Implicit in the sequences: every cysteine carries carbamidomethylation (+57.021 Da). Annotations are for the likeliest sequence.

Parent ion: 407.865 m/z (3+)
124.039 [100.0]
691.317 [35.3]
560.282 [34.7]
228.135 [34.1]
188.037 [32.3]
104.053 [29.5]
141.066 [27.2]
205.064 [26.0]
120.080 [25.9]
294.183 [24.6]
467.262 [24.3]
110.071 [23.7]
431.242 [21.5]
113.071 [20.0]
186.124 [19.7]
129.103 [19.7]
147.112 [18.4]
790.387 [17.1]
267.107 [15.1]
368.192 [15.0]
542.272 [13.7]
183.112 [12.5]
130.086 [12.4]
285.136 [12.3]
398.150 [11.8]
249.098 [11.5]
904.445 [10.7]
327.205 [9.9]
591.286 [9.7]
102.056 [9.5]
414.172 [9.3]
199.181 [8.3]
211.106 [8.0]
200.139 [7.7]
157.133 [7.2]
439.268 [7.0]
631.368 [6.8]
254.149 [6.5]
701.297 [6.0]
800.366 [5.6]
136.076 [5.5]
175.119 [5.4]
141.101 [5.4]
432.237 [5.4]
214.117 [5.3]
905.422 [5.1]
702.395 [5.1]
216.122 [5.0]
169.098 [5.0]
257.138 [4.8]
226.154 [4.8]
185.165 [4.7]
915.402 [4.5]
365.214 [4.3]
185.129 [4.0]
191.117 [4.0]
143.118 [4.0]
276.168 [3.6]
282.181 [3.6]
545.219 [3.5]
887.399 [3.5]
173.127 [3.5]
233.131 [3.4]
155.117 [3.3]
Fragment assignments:
| m/z | ion |
|---|---|
| 147.11 | y1 |
| 294.18 | y2 |
| 431.24 | y3 |
| 216.12 | y3^2 |
| 560.28 | y4 |
| 691.32 | y5 |
| 790.39 | y6 |
| 904.45 | y7 |
| 205.06 | b2 |
| 129.10 | y1-H2O |
| 130.09 | y1-NH3 |
| 276.17 | y2-H2O |
| 542.27 | y4-H2O |
| 887.40 | y7-NH3 |
| 141.07 | b2-CH4SO |
| 254.15 | b3-CH4SO |
| 368.19 | b4-CH4SO |
| 467.26 | b5-CH4SO |
| 327.21 | internal LNV |
| 398.15 | internal MEH |
| 545.22 | internal MEHF |
| 102.06 | immonium E |
| 104.05 | immonium M |
| 110.07 | immonium H |
| 120.08 | immonium F |
Best candidate: GM[Oxidation]LNVMEHFK (0.99)
Intensity explained: 51% | Cleavages seen: 8 of 9 | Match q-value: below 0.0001 | Order not fixed by the main ion series: G1-M2

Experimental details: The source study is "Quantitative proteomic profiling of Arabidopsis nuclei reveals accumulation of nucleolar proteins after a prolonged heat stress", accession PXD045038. The sample material stems from Arabidopsis thaliana. The study asks how heat stress changes the nuclear proteome of Arabidopsis seedlings. Nuclei were isolated from 15-day-old Col-0 seedlings at 22 °C, after 37 °C for 4 h or 24 h, and after 24 h recovery at 22 °C, with three biological replicates each, and analysed by label-free quantification. Sample conditions: strain: Col-0; material: seedling nuclei; time: 15-day-old seedlings; medium: MS medium with 1% sucrose; extract: nuclear protein extract. The protease used was trypsin. Acquired on Q Exactive Plus.